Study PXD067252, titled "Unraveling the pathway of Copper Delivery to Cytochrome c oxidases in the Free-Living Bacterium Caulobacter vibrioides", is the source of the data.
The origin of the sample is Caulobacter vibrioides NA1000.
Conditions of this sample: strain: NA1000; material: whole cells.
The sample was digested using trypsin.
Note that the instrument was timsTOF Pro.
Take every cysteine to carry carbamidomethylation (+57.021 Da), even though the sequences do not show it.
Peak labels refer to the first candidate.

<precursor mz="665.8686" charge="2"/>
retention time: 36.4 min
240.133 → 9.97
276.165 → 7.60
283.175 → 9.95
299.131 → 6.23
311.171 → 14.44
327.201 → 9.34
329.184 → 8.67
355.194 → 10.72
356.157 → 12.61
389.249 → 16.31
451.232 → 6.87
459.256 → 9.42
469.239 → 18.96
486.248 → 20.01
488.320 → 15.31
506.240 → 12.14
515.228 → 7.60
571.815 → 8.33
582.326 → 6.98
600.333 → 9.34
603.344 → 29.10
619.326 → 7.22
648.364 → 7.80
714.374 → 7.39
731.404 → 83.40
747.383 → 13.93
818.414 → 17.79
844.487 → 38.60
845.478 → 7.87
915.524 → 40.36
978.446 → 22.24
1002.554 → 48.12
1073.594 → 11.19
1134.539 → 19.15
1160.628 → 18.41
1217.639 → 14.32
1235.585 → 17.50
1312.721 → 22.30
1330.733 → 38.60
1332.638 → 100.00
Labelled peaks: 276.165 -> y_2 +TR; 389.249 -> y_3 +L; 488.320 -> y_4 +V; 603.344 -> y_5 +D; 731.404 -> y_6 +Q; 844.487 -> y_7 +I; 915.524 -> y_8 +A; 1002.554 -> y_9 +S; 1073.594 -> y_10 +A; 1160.628 -> y_11 +S; 1217.639 -> y_12 +G; 329.184 -> b_4; 600.333 -> b_7 +SAI; 714.374 -> y_6-NH3; 571.815 -> y_11-H2O++; 240.133 -> b_3-H2O; 311.171 -> b_4-H2O; 469.239 -> b_6-H2O; 582.326 -> b_7-H2O; 1330.733 -> parent
Top hit: IGSASAIQDVLTR
How sure: 0.99
Modifications: none
Calculated monoisotopic mass: 1329.7252 Da
Mass error: -1.9 ppm
Share of listed intensity explained: 57%
Bond coverage: 11 of 12
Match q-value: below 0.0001
Taxon: Caulobacter vibrioides
Order not shown by the fragments: T12-R13